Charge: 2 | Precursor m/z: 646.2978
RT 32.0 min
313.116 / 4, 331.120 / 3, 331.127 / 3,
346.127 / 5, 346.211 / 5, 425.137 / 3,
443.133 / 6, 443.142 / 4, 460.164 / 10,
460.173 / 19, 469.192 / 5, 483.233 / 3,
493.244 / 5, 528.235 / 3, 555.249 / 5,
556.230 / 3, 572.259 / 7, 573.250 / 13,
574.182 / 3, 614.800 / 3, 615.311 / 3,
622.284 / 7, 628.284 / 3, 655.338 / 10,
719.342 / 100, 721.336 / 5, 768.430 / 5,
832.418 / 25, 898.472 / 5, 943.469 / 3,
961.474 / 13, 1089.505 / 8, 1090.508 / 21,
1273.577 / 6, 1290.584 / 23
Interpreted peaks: y3 +AQK at 346.211, y4 +M[Oxidation] at 493.244, y5 +E at 622.284, y6 +P at 719.342, y7 +L at 832.418, y8 +E at 961.474, y9 +E at 1090.508, b3 +NSE at 331.127, b4 +E at 460.164, b5 +L at 573.250, y6-CH4SO at 655.338, y7-CH4SO at 768.430, y8-H2O at 943.469, b3-H2O at 313.116, b4-NH3 at 443.142, b5-H2O at 555.249, b5-NH3 at 556.230, int. SEE at 346.127
Best candidate: NSEELPEM[Oxidation]AQK
P(correct): 99%
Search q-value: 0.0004
Measured neutral mass: 1290.581 Da
Specificity: one end was not made by the enzyme

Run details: For digestion, trypsin was used. The peptides were measured on timsTOF HT.